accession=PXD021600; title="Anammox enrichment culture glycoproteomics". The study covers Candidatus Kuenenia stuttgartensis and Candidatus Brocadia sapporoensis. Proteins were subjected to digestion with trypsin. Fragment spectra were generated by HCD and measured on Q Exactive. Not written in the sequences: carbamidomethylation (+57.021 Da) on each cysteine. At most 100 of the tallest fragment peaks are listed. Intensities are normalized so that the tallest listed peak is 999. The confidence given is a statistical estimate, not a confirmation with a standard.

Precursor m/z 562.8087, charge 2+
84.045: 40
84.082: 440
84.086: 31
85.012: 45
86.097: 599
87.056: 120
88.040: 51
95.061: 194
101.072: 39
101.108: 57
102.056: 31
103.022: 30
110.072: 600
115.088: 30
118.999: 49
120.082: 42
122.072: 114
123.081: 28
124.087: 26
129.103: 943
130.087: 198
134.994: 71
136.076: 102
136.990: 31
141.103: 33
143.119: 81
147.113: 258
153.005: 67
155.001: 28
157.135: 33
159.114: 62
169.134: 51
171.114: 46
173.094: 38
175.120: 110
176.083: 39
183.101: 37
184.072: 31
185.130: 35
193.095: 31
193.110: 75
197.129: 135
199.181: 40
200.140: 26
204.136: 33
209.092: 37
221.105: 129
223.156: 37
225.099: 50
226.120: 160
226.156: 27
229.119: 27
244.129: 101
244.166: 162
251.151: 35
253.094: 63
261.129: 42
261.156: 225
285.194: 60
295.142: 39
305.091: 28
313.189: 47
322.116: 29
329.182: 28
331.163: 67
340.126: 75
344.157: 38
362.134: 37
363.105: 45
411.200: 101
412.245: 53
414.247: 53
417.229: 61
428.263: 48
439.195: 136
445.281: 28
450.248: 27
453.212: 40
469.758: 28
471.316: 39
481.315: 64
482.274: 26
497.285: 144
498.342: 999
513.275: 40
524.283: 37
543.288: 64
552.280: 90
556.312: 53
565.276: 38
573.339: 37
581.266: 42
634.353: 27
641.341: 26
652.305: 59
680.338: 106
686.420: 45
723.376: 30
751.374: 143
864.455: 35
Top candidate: VSDHIQAINK, very high
PTMs: none; Precursor error: +3.8 ppm; Taxon: Kuenenia stuttgartiensis
Annotated peaks:
- 147.113: y1+
- 261.156: y2+
- 445.281: y4+
- 573.339: y5+
- 686.420: y6+
- 412.245: y7++
- 469.758: y8++
- 513.275: y9++
- 439.195: b4+
- 552.280: b5+
- 680.338: b6+
- 751.374: b7+
- 864.455: b8+
- 129.103: y1-H2O+
- 130.087: y1-NH3+
- 244.129: y2-NH3+
- 556.312: y5-NH3+
- 159.114: a2+
- 411.200: a4+
- 524.283: a5+
- 313.189: internal IQA
- 322.116: internal SDH-H2O
- 340.126: internal SDH
- 450.248: internal HIQA
- 453.212: internal SDHI
- 84.045: imm(Q-NH3)
- 84.082: imm(K-NH3)
- 86.097: imm(L/I)
- 87.056: imm(N)
- 88.040: imm(D)
- 101.072: imm(Q)
- 101.108: imm(K)
- 110.072: imm(H)